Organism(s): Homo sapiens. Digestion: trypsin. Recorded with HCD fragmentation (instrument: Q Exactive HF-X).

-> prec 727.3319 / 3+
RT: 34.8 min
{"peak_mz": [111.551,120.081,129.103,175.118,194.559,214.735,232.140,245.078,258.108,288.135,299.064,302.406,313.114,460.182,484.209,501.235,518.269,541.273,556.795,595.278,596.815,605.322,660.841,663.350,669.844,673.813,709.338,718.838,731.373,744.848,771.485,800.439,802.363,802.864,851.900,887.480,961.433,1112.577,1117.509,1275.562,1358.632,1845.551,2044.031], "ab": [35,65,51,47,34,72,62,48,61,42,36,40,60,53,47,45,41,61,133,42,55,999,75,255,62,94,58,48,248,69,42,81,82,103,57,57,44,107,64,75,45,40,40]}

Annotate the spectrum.
y1 +R 175.118; y2 +G 232.140; y6 731.373; y8 +DD 961.433; y10 +GV 1117.509; y12 +SA 1275.562; y13 2+ +A 673.813; y14 2+ +A 709.338; y15 2+ +A 744.848; y16 2+ +D 802.363; y17 2+ +V 851.900; b4-H2O 313.114; b5-H2O 460.182; int. DAA 258.108; imm(F) 120.081; y16 2+ isotope 802.864

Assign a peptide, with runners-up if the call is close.
- GDGTFVDAAASAGVDDPHQHGR [99%]

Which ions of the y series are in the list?
y1, y2, y6, y8, y10, y12, y13, y14, y15, y16 and y17.

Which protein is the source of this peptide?
Cartilage acidic protein 1 (CRTAC1, Q9NQ79), residues 272 to 293.